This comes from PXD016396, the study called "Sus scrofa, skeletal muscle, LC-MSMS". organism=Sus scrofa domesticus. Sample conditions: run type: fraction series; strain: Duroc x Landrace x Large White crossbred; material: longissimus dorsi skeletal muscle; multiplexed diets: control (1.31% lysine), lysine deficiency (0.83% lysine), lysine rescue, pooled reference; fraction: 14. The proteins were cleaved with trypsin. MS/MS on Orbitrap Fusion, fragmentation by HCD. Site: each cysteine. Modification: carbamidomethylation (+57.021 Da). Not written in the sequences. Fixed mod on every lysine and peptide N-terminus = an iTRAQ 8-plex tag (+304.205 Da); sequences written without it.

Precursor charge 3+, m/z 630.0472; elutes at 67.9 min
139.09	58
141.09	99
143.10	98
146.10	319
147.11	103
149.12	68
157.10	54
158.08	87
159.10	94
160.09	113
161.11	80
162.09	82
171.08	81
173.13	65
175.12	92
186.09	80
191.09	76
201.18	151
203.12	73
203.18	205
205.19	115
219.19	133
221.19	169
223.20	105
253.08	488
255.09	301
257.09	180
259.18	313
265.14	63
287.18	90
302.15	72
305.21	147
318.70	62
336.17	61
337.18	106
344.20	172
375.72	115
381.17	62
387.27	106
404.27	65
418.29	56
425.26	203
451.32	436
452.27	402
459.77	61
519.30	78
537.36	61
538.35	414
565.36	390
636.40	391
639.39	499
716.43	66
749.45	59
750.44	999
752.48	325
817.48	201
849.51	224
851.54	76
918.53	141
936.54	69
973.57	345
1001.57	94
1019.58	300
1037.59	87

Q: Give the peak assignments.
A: 451.32 is y1+ +K, 538.35 is y2+ +S, 639.39 is y3+ +T, 752.48 is y4+ +L, 851.54 is y5+ +V, 565.36 is b2+ +FL, 636.40 is b3+ +A, 750.44 is b4+ +N, 849.51 is b5+ +V, 936.54 is b6+ +S, 1037.59 is b7+ +T, 918.53 is b6-H2O+, 1019.58 is b7-H2O+, 537.36 is a2+, 186.09 is int AN

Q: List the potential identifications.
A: FLANVSTVLTSK (secure, 99%)

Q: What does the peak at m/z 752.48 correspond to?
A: The signal at m/z 752.48 is annotated y4+: the last 4 residues (LTSK), charge 1+.